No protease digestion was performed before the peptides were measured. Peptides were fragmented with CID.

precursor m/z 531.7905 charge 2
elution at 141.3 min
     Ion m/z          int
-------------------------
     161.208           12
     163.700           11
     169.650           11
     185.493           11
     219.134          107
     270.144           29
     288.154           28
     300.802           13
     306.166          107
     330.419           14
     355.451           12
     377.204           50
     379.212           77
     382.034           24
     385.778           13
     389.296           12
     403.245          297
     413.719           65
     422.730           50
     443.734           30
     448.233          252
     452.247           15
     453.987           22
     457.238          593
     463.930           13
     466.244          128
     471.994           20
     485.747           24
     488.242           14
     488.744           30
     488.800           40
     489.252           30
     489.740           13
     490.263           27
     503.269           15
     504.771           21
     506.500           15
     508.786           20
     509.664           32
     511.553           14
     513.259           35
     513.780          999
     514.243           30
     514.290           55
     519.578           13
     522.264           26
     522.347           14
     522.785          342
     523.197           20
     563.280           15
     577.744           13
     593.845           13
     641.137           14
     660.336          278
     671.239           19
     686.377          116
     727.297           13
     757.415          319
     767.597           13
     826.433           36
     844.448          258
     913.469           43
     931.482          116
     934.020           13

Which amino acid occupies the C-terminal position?
L/I = leucine or isoleucine.

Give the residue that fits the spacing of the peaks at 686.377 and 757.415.
The step is 71.038; alanine (A) has residue mass 71.037 and matches it.

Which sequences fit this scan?
1. RVFPWASSL [98%]

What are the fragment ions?
y2 219.134
y3-H2O 288.154
y3 306.166
y4 377.204
b6++ 379.212
b3 403.245
b7-H2O++ 413.719
b7++ 422.730
b8-H2O++ 457.238
b8++ 466.244
precursor-H2O++ 522.785
y5 563.280
y6 660.336
b5 686.377
b6 757.415
b7-H2O 826.433
b7 844.448
b8-H2O 913.469
b8 931.482

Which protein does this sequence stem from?
Ras-responsive element-binding protein 1 (RREB1, Q92766), residues 1253 to 1261.

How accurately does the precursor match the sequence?
Computed m/z 531.7902, giving +0.6 ppm error.

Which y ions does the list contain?
y2, y3, y4, y5 and y6.